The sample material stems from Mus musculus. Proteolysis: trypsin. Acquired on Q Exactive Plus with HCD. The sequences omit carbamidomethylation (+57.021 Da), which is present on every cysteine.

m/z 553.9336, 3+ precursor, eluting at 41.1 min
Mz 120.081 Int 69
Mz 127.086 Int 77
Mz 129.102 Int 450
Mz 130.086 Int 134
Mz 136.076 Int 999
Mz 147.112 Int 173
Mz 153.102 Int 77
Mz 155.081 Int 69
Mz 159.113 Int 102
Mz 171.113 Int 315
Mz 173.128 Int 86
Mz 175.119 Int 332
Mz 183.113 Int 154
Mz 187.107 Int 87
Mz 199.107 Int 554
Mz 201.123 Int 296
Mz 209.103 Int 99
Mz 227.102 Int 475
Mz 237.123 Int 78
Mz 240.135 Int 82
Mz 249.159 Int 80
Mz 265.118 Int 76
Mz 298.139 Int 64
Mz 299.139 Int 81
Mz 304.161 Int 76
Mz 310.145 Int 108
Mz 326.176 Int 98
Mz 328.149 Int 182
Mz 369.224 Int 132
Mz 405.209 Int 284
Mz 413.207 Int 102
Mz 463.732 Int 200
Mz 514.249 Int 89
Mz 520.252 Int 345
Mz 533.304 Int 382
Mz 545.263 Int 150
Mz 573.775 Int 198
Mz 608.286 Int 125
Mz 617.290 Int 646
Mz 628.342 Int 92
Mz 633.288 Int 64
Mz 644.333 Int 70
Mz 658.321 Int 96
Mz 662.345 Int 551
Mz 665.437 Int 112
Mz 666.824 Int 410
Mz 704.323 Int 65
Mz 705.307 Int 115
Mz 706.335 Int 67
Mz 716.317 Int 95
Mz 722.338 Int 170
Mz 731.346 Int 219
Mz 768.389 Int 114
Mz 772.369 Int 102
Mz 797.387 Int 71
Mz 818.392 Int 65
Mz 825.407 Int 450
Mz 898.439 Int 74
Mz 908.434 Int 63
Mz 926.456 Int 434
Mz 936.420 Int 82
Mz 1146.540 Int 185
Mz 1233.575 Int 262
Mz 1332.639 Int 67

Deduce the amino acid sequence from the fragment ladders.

Precursor (3+) at m/z 553.9336: neutral mass 1658.779 Da.

From the C-terminus, the y series, with water plus one proton (19.018) as its origin:
y1 175.119: +156.101 = R
y2 304.161: +129.042 = E
y3 405.209: +101.048 = T
y4 533.304: +128.095 = K
y5 662.345: +129.041 = E
y6 825.407: +163.062 = Y
y7 926.456: +101.049 = T
y9 1146.540: +220.084 = a gap that may be G + Y (this step gives no order)
y10 1233.575: +87.035 = S
y11 1332.639: +99.064 = V
From the final y ion to the whole peptide (MH+): 327.15 = a gap of unknown composition

b series, N-terminal end first, starting from the mass of a proton (1.007):
b2 199.107: +198.100 = a gap that may be P + T (this step gives no order)
b3 328.149: +129.042 = E
b5 514.249: +186.100 = a gap that may be S + V (this step gives no order)

Reading, N- to C-terminus: <gap 198.100>EVS<gap 220.084>TYEKTER (unresolved stretches are given as masses).

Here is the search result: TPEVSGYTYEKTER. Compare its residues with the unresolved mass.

TP weighs 198.100, for the gap of 198.100.
GY weighs 220.085, for the gap of 220.084.
Whole peptide: calculated 1658.779 Da, measured 1658.779.

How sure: firm, 99%
Fragment matches: 136.076 -> Y immonium, 159.113 -> internal VS-CO, 171.113 -> a2, 175.119 -> y1, 187.107 -> internal VS, 199.107 -> b2, 227.102 -> internal PE, 237.123 -> internal YT-CO, 265.118 -> internal YT, 304.161 -> y2, 328.149 -> b3, 405.209 -> y3, 413.207 -> y6 2+, 463.732 -> y7 2+, 514.249 -> b5, 520.252 -> y13 3+, 533.304 -> y4, 545.263 -> y8 2+, 573.775 -> y9 2+, 608.286 -> y10-H2O 2+, 617.290 -> y10 2+, 633.288 -> internal PEVSGY, 644.333 -> y5-H2O, 662.345 -> y5, 666.824 -> y11 2+, 716.317 -> b7-H2O, 722.338 -> y12-H2O 2+, 731.346 -> y12 2+, 825.407 -> y6, 926.456 -> y7, 1146.540 -> y9, 1233.575 -> y10, 1332.639 -> y11